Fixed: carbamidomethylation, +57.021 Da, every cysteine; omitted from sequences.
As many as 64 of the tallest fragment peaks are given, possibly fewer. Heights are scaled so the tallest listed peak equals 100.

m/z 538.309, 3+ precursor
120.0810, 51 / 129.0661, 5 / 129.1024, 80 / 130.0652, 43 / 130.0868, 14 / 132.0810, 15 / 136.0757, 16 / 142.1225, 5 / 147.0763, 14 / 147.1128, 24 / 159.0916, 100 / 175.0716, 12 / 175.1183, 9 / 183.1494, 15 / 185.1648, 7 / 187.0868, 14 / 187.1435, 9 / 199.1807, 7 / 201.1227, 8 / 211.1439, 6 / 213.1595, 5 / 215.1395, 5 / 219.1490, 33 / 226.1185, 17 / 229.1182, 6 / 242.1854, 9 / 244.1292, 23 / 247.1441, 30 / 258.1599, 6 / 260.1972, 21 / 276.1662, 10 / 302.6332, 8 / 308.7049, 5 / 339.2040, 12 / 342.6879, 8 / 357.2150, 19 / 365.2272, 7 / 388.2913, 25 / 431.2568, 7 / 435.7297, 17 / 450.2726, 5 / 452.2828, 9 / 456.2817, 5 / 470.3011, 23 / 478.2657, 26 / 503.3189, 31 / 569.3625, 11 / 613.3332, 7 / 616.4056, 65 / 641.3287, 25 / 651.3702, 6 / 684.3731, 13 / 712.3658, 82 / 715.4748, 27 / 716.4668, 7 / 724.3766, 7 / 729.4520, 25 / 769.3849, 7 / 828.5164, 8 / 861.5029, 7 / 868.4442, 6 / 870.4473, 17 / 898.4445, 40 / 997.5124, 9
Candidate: unidentified

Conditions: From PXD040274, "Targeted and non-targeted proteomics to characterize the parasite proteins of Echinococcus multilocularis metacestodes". Species sampled: Echinococcus multilocularis. Vesicle tissue lysed in 8 M urea, reduced, alkylated, short SDS-PAGE, lane cut into five slices, in-gel trypsin digestion; nanoLC C18 40-min gradient on Q Exactive, data-dependent top-10 label-free acquisition. Recorded for this sample: material: metacestode vesicle tissue; method: nanoLC C18, Q Exactive, data-dependent label-free. enzyme=trypsin. The experiment used HCD for fragmentation.